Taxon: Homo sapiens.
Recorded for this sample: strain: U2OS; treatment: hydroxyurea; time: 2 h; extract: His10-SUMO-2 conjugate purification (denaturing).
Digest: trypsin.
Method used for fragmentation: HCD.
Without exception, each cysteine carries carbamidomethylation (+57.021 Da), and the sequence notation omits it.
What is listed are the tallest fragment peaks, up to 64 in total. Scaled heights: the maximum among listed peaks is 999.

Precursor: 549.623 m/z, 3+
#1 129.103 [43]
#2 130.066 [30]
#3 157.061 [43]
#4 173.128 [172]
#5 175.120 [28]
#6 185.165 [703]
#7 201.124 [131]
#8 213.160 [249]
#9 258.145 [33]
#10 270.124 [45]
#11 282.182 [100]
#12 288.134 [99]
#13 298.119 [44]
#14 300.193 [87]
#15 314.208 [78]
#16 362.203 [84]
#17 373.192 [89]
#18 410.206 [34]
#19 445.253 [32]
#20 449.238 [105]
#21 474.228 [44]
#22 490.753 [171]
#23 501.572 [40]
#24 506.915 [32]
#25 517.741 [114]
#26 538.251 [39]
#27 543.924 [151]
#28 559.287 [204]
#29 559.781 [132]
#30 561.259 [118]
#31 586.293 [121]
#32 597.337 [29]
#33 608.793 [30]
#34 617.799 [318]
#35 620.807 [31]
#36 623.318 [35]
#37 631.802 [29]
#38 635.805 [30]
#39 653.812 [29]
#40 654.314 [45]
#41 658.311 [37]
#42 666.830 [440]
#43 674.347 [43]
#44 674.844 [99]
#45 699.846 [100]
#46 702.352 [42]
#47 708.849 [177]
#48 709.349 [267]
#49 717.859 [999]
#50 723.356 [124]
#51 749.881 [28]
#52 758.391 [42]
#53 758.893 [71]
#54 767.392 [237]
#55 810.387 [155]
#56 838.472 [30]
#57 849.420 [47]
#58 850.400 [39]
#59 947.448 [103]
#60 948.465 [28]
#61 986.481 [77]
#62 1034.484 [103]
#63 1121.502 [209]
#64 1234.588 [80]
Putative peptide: IVSLLSSHSHHSSQK - fairly high
Monoisotopic mass: 1645.8536 Da | Taxon: Homo sapiens | Neutral mass: 1645.847 Da
Marked peaks:
#1 129.103 [43] [y1-H2O]
#2 130.066 [30] [?]
#3 157.061 [43] [?]
#4 173.128 [172] [SL-CO internal]
#5 175.120 [28] [?]
#6 185.165 [703] [a2]
#7 201.124 [131] [SL internal]
#8 213.160 [249] [b2]
#9 258.145 [33] [y2-NH3]
#10 270.124 [45] [?]
#11 282.182 [100] [b3-H2O]
#12 288.134 [99] [?]
#13 298.119 [44] [?]
#14 300.193 [87] [b3]
#15 314.208 [78] [SLL internal]
#16 362.203 [84] [y3]
#17 373.192 [89] [?]
#18 410.206 [34] [?]
#19 445.253 [32] [?]
#20 449.238 [105] [y4]
#21 474.228 [44] [y8++]
#22 490.753 [171] [?]
#23 501.572 [40] [?]
#24 506.915 [32] [?]
#25 517.741 [114] [y9++]
#26 538.251 [39] [?]
#27 543.924 [151] [?]
#28 559.287 [204] [?]
#29 559.781 [132] [?]
#30 561.259 [118] [y10++]
#31 586.293 [121] [y5]
#32 597.337 [29] [?]
#33 608.793 [30] [y11-H2O++]
#34 617.799 [318] [y11++]
#35 620.807 [31] [?]
#36 623.318 [35] [?]
#37 631.802 [29] [?]
#38 635.805 [30] [?]
#39 653.812 [29] [?]
#40 654.314 [45] [?]
#41 658.311 [37] [?]
#42 666.830 [440] [?]
#43 674.347 [43] [y12++]
#44 674.844 [99] [?]
#45 699.846 [100] [?]
#46 702.352 [42] [?]
#47 708.849 [177] [y13-H2O++]
#48 709.349 [267] [y13-NH3++]
#49 717.859 [999] [y13++]
#50 723.356 [124] [y6]
#51 749.881 [28] [?]
#52 758.391 [42] [y14-H2O++]
#53 758.893 [71] [y14-NH3++]
#54 767.392 [237] [y14++]
#55 810.387 [155] [y7]
#56 838.472 [30] [?]
#57 849.420 [47] [?]
#58 850.400 [39] [?]
#59 947.448 [103] [y8]
#60 948.465 [28] [?]
#61 986.481 [77] [?]
#62 1034.484 [103] [y9]
#63 1121.502 [209] [y10]
#64 1234.588 [80] [y11]